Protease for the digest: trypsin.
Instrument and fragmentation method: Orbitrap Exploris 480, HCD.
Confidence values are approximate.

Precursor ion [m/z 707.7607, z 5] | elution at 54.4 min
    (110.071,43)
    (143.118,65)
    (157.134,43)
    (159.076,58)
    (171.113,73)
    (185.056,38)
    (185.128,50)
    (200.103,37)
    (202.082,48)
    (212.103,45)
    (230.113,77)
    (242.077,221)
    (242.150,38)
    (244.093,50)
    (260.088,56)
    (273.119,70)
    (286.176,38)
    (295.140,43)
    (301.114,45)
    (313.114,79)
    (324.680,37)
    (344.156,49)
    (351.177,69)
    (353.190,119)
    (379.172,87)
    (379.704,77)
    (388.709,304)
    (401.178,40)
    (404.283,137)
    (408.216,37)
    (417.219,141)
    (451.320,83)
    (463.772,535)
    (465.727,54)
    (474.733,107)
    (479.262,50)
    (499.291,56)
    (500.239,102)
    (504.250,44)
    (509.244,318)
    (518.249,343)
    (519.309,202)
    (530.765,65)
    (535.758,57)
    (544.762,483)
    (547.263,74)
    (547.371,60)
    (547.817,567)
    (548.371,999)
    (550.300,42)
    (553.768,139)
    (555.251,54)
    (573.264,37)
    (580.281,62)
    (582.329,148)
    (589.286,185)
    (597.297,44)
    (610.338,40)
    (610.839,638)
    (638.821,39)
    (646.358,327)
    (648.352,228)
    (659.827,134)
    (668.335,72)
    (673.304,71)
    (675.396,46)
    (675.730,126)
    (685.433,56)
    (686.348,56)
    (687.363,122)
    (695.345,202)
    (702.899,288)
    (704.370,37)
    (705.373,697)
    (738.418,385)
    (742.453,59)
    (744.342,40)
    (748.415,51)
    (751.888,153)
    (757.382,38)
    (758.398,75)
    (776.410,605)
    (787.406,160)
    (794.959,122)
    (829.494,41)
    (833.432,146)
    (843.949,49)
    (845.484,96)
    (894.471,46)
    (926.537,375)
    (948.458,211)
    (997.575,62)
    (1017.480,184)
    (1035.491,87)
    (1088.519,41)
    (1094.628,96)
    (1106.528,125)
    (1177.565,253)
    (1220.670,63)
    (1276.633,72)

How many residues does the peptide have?
32 residues in total.

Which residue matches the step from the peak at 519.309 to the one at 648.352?
The separation is 129.043, consistent with glutamate (E) at residue mass 129.043.

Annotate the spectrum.
  110.071 imm H
  143.118 internal AV-CO
  157.134 internal LA-CO
  159.076 internal SA
  171.113 internal AV
  185.128 internal LA
  200.103 internal AQ
  202.082 internal SGG
  212.103 internal QT-H2O
  230.113 internal QT
  242.077 internal GDS-H2O
  242.150 internal AAV
  244.093 internal AGD
  260.088 internal GDS
  273.119 internal ASGG
  286.176 internal TLA
  301.114 internal GAGD
  379.172 internal PSGH
  404.283 b1
  451.320 y1
  463.772 y6^2+
  499.291 y7^2+
  519.309 b2
  547.263 internal PAPSGH
  547.817 y8^2+
  548.371 y2
  582.329 y9-H3PO4^2+
  610.839 y10-H3PO4^2+
  646.358 y11-H3PO4^2+
  648.352 b3
  659.827 y10^2+
  685.433 y3
  687.363 b4-H2O
  695.345 y11^2+
  702.899 y12-H3PO4^2+
  705.373 b4
  738.418 y13-H3PO4^2+
  742.453 y4
  748.415 a5
  751.888 y12^2+
  758.398 b5-H2O
  776.410 b5
  787.406 y13^2+
  794.959 y14-H3PO4^2+
  833.432 b6
  843.949 y14^2+
  845.484 y15-H3PO4^2+
  894.471 y15^2+
  926.537 y6
  948.458 b7
  997.575 y7
  1017.480 b8-H2O
  1035.491 b8
  1088.519 b9-H2O
  1094.628 y8
  1106.528 b9
  1177.565 b10
  1220.670 y10-H3PO4
  1276.633 b11

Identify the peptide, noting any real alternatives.
#1 (tmtpro)-VDEGAGDSAAVASGGAQTLALAGS(ph)PAPSGHPK(tmtpro) 99%

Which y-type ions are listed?
y1, y2, y3, y4, y6, y7, y8, y10, y11, y12, y13, y14 and y15.

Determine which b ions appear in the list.
b1, b2, b3, b4, b5, b6, b7, b8, b9, b10 and b11.